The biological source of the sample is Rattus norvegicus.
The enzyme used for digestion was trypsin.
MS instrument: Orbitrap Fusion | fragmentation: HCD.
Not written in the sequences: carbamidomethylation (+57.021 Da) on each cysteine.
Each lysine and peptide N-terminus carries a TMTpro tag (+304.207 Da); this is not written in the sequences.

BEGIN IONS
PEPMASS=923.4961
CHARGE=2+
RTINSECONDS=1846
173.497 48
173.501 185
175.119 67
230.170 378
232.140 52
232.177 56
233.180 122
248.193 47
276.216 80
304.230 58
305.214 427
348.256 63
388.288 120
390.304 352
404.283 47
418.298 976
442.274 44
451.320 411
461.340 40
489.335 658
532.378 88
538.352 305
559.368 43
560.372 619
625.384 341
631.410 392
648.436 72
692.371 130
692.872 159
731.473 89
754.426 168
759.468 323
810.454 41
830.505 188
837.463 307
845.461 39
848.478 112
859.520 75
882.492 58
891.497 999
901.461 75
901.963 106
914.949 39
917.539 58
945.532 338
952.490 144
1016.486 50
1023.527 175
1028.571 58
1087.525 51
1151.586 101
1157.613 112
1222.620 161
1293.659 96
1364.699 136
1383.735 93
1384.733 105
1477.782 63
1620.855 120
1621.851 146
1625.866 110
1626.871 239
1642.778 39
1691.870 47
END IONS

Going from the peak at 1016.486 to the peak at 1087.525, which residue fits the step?
The difference is 71.039, which corresponds to alanine (A), residue mass 71.037.

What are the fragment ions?
precursor-CH4SO²⁺ (891.497) | b_1 (418.298) | b_2 (489.335) | b_3 (560.372) | cleaved tag (305.214) | y_1 (451.320) | b_4 (631.410) | a_1 (390.304) | y_3 (625.384) | b_7 (945.532) | b_5 (759.468) | y_5-CH4SO (837.463) | y_2 (538.352) | b_6 (830.505) | y_7-CH4SO (1023.527) | y_4 (754.426) | y_9-CH4SO (1222.620) | y_6-CH4SO (952.490) | y_11-CH4SO (1364.699) | b_9-CH4SO (1157.613) | y_8-CH4SO (1151.586) | y_10-CH4SO (1293.659) | a_5 (731.473) | a_3 (532.378) | y_5 (901.461) | a_7 (917.539) | b_8-CH4SO (1028.571) | y_7 (1087.525) | y_6 (1016.486) | a_2 (461.340)

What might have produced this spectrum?
1. LAAAQADM(+15.99)ESSK - 0.99

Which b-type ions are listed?
b1, b2, b3, b4, b5, b6 and b7.

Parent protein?
Guanylate kinase (Guk1, A6HEY0), residues 170 to 181.

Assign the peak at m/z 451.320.
For m/z 451.320, the assignment is y_1: the last residue (K), charge 1+.

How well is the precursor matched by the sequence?
Calculated m/z 923.4972 implies an error of -1.2 ppm.